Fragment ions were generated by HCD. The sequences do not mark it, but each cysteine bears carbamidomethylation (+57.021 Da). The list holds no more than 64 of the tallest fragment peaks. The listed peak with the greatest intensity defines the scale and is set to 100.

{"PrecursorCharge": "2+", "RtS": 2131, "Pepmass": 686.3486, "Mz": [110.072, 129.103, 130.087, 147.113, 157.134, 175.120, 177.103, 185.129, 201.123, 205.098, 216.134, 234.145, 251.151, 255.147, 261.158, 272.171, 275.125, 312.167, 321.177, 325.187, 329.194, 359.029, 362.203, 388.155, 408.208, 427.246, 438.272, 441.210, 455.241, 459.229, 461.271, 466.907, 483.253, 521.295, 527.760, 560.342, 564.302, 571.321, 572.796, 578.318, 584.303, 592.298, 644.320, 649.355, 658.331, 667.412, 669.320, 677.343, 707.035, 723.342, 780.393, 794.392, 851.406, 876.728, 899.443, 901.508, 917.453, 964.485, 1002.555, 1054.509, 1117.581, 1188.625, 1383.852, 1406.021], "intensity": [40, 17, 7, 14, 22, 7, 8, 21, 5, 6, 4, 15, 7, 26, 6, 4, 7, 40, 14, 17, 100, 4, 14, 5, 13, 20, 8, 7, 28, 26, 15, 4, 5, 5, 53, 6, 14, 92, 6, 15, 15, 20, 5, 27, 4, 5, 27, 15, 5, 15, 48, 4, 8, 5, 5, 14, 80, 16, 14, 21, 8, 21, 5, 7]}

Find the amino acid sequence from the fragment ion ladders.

The uncharged mass of the precursor at m/z 686.3486 (2+) is 1370.683 Da.

Reading the y ions from the C-terminus, with water plus a proton (19.018) as the start:
y1 147.113: +128.095 = K
y2 234.145: +87.032 = S
y3 321.177: +87.032 = S
y4 408.208: +87.031 = S
y5 521.295: +113.087 = L/I
y6 578.318: +57.023 = G
y7 649.355: +71.037 = A
y8 780.393: +131.038 = M
y9 917.453: +137.060 = H
y10 1054.509: +137.056 = H
Mass difference, last y ion to MH+: 317.18 = a gap, left open

For the b series, read from the N-terminus and start from a proton (1.007):
b2 205.098: +204.091 = a gap that fits F + G (order open)
b4 455.241: +250.143 = a gap that fits H + L/I (order open)
b5 592.298: +137.057 = H
b6 723.342: +131.044 = M
b ion 851.406: +128.064 = a gap that fits Q, or A + G (order open)
b ion 964.485: +113.079 = L/I

Given the precursor mass, the b ion at 205.098 and the y ion at 1054.509 break bonds that are 113.09 apart: L/I

Sequence with mass gaps: (204.091 Da)LHHMAGLSSSK. Read L as L or I.

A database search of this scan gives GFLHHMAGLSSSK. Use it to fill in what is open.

204.091 Da is GF, whose residues add up to 204.090.
Peptide mass: 1370.677 Da (calculated).

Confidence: very high
Identified fragments: y1+ +K 147.113; y2+ +S 234.145; y3+ +S 321.177; y4+ +S 408.208; y5+ +L 521.295; y6+ +G 578.318; y7+ +A 649.355; y8+ +M 780.393; y9+ +H 917.453; y9++ 459.229; y10+ +H 1054.509; y10++ 527.760; y11++ +L 584.303; b2+ +GF 205.098; b4+ +LH 455.241; b5+ +H 592.298; b6+ +M 723.342; b8+ +AG 851.406; b9+ +L 964.485; y1-H2O+ 129.103; y1-NH3+ 130.087; y2-H2O+ 216.134; y9-H2O+ 899.443; a2+ 177.103; a4+ 427.246; a5+ 564.302; precursor-H2O++ 677.343; internal-LS 201.123; internal-LH 251.151; internal-FL 261.158; internal-HH 275.125; H immonium 110.072